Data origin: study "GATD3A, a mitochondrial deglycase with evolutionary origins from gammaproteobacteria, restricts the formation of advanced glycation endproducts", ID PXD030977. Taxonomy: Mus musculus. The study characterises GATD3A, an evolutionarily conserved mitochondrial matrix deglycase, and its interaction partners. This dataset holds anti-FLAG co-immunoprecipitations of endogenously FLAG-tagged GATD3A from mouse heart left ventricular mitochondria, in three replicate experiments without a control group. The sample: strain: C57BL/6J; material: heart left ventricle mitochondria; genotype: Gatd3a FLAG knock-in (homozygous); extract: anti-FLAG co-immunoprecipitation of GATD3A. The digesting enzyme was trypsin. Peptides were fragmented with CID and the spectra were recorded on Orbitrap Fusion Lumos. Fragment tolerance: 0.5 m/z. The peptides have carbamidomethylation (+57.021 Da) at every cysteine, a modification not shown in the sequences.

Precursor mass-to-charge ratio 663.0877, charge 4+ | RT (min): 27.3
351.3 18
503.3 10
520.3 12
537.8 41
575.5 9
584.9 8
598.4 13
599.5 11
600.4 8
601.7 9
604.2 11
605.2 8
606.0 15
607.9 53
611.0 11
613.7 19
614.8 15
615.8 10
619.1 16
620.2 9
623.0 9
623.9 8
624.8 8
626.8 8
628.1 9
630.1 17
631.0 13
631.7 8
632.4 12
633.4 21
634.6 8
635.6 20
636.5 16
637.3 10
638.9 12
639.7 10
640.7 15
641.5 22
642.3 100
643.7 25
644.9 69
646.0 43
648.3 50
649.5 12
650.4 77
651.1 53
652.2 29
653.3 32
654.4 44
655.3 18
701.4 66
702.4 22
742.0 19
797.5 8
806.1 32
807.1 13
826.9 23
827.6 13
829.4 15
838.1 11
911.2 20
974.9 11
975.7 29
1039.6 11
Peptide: (carb)-QGHREPVQGEIAHQPLQPTGPSSR [0.75]
Observed mass: 2648.322 Da
Peak identities: 503.3 is y5 | 537.8 is b14³⁺ | 604.2 is y6 | 607.9 is b16³⁺ | 633.4 is b5-H2O | 650.4 is b17³⁺ | 653.3 is y12²⁺ | 701.4 is y7 | 702.4 is y7 isotope | 742.0 is b13²⁺ | 806.1 is b14²⁺ | 829.4 is y8 | 838.1 is y16²⁺ | 911.2 is b16²⁺ | 1039.6 is y10